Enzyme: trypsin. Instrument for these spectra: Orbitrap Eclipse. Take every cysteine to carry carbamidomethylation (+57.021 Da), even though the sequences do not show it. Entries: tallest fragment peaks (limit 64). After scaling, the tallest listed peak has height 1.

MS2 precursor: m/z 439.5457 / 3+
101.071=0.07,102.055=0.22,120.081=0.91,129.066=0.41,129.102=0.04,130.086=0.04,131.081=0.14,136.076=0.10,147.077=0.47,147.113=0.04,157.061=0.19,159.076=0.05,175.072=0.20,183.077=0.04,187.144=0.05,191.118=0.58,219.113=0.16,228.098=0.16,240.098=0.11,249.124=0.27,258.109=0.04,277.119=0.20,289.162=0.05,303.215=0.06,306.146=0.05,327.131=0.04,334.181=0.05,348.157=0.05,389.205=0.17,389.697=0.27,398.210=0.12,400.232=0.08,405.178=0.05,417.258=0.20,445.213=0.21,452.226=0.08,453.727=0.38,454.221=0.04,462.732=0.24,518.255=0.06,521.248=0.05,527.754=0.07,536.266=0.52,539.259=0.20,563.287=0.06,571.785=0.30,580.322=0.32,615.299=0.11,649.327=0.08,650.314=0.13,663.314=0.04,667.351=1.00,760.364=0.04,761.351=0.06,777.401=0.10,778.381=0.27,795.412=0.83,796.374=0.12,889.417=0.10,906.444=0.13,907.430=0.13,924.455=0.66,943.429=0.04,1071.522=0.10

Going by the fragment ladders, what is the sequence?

The precursor ion at m/z 439.5457 carries charge 3+, so its neutral mass is 1315.615 Da.

y series | from C-terminus | start H2O + H+ (19.018):
y1 147.113: +128.095 = K
y2 303.215: +156.102 = R
y3 417.258: +114.043 = N
y4 580.322: +163.064 = Y
y5 667.351: +87.029 = S
y6 795.412: +128.061 = Q
y7 924.455: +129.043 = E
y8 1071.522: +147.067 = F
Gap between the last y ion and the whole peptide (MH+): 245.10 = a mass that would fit M + N

These steps get as far as (245.10 Da)FEQSYNRK, leaving the gaps open.

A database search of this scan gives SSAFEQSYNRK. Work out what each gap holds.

SSA accounts for the 245.10 gap (calc. 245.101).
The whole peptide comes to 1315.616 Da, against 1315.615 measured.

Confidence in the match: confident, 99%
Matched peaks: 101.071 is imm(Q), 102.055 is imm(E), 120.081 is imm(F), 129.102 is y(1)-18, 130.086 is y(1)-17, 131.081 is int SA-28, 136.076 is imm(Y), 147.077 is a(2), 147.113 is y(1), 157.061 is b(2)-18, 159.076 is int SA, 175.072 is b(2), 191.118 is int AF-28, 219.113 is int AF, 228.098 is b(3)-18, 240.098 is int EQ-18, 249.124 is int FE-28, 258.109 is int EQ, 277.119 is int FE, 303.215 is y(2), 306.146 is int SAF, 334.181 is y(5)^2+, 348.157 is int AFE, 389.205 is y(6)-18^2+, 389.697 is y(6)-17^2+, 398.210 is y(6)^2+, 400.232 is y(3)-17, 405.178 is int FEQ, 417.258 is y(3), 453.727 is y(7)-18^2+, 454.221 is y(7)-17^2+, 462.732 is y(7)^2+, 521.248 is int SYNR, 527.754 is y(8)-17^2+, 536.266 is y(8)^2+, 571.785 is y(9)^2+, 580.322 is y(4), 615.299 is y(10)^2+, 667.351 is y(5), 777.401 is y(6)-18, 778.381 is y(6)-17, 795.412 is y(6), 906.444 is y(7)-18, 907.430 is y(7)-17, 924.455 is y(7), 1071.522 is y(8)